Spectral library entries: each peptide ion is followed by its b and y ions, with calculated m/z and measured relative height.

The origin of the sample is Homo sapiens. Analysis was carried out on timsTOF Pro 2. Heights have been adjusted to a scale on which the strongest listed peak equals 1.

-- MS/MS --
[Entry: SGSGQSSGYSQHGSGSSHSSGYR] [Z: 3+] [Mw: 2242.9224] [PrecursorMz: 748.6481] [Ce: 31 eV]
"417.17","0.544" "b5"
"482.24","0.154" "y4"
"504.20","0.191" "b6"
"541.24","0.294" "y11++"
"582.24","0.456" "b12++"
"591.24","0.485" "b7"
"609.77","0.684" "y12++"
"610.75","0.390" "b13++"
"648.26","0.360" "b8"
"673.80","0.456" "y13++"
"706.33","0.206" "y6"
"717.31","0.493" "y14++"
"798.84","0.404" "y15++"
"811.32","0.471" "b9"
"827.35","0.434" "y16++"
"838.34","0.522" "b18++"
"870.87","0.735" "y17++"
"880.39","0.419" "y8"
"914.39","1.000" "y18++"
"937.41","0.596" "y9"
"1006.93","0.368" "y20++"
"1035.41","0.463" "b22++"
"1050.44","0.412" "y21++"
"1078.95","0.257" "y22++"
"1220.49","0.691" "b13"

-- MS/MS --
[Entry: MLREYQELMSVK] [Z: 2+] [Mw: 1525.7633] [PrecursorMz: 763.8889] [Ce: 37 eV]
"333.21","0.244" "y3"
"464.25","0.849" "y4"
"530.28","0.826" "b4"
"577.34","0.465" "y5"
"693.34","1.000" "b5"
"834.44","0.267" "y7"
"950.44","0.360" "b7"
"997.50","0.116" "y8"
"1063.52","0.291" "b8"
"1126.54","0.558" "y9"
"1194.56","0.616" "b9"
"1281.60","0.372" "b10"

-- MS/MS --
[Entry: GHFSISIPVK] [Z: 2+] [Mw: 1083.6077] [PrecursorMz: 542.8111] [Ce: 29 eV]
"246.18","0.367" "y2"
"342.16","0.347" "b3"
"343.23","0.714" "y3"
"429.19","0.281" "b4"
"456.32","0.373" "y4"
"542.27","0.240" "b5"
"543.35","0.265" "y5"
"629.30","0.311" "b6"
"656.43","0.209" "y6"
"742.39","0.531" "b7"
"743.47","1.000" "y7"
"839.44","0.255" "b8"
"890.53","0.551" "y8"
"938.51","0.260" "b9"

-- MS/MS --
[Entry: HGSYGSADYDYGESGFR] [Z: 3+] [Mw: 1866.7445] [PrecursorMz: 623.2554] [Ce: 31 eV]
"282.12","0.136" "b3"
"379.21","0.223" "y3"
"408.19","0.367" "y7++"
"445.18","0.292" "b4"
"465.70","0.220" "y8++"
"466.24","0.292" "y4"
"502.20","0.194" "b5"
"547.23","0.145" "y9++"
"589.24","0.199" "b6"
"595.28","0.558" "y5"
"608.73","0.107" "b11++"
"637.24","0.153" "b12++"
"652.30","1.000" "y6"
"660.27","0.286" "b7"
"745.28","0.087" "b14++"
"775.30","0.991" "b8"
"815.37","0.821" "y7"
"930.40","0.474" "y8"
"938.36","0.162" "b9"
"1053.39","0.422" "b10"
"1093.46","0.110" "y9"
"1208.49","0.127" "y10"
"1216.45","0.072" "b11"
"1273.48","0.130" "b12"

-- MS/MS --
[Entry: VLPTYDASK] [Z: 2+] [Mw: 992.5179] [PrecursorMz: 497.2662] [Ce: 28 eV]
"234.14","0.080" "y2"
"305.18","0.085" "y3"
"420.21","0.043" "y4"
"583.27","0.208" "y5"
"684.32","0.399" "y6"
"781.37","1.000" "y7"
"894.46","0.083" "y8"

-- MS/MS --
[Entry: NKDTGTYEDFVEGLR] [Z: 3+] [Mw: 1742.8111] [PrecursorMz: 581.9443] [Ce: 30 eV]
"288.20","0.146" "y2"
"345.22","0.291" "y3"
"358.17","0.164" "b3"
"360.71","0.245" "y6++"
"459.22","0.261" "b4"
"474.27","1.000" "y4"
"512.71","0.213" "b9++"
"516.24","0.127" "b5"
"564.27","0.202" "y9++"
"573.34","0.682" "y5"
"586.25","0.065" "b10++"
"617.29","0.315" "b6"
"635.78","0.132" "b11++"
"720.40","0.310" "y6"
"780.35","0.251" "b7"
"815.39","0.116" "y14++"
"835.43","0.442" "y7"
"909.39","0.057" "b8"
"964.47","0.140" "y8"
"1024.42","0.358" "b9"
"1127.54","0.129" "y9"
"1171.49","0.353" "b10"
"1270.56","0.092" "b11"

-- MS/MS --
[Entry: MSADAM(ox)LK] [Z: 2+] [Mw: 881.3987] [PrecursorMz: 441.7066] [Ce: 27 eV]
"260.20","1.000" "y2"
"405.14","0.231" "b4"
"407.23","0.871" "y3"
"476.18","0.324" "b5"
"478.27","0.750" "y4"
"593.30","0.417" "y5"
"664.33","0.389" "y6"
"751.37","0.639" "y7"

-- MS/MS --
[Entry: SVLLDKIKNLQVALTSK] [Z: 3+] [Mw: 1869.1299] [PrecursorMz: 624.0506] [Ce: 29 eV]
"234.14","0.657" "y2"
"300.19","0.759" "b3"
"413.28","0.407" "b4"
"448.28","0.528" "y4"
"506.31","0.463" "b9++"
"519.31","0.546" "y5"
"551.33","0.574" "y10++"
"607.88","0.481" "y11++"
"618.38","0.324" "y6"
"671.92","0.426" "y12++"
"711.94","0.583" "b13++"
"729.44","0.676" "y13++"
"746.44","0.685" "y7"
"769.48","0.898" "b7"
"785.98","1.000" "y14++"
"842.52","0.528" "y15++"
"859.52","0.250" "y8"
"897.58","0.370" "b8"
"973.57","0.759" "y9"
"1011.62","0.296" "b9"
"1124.70","0.370" "b10"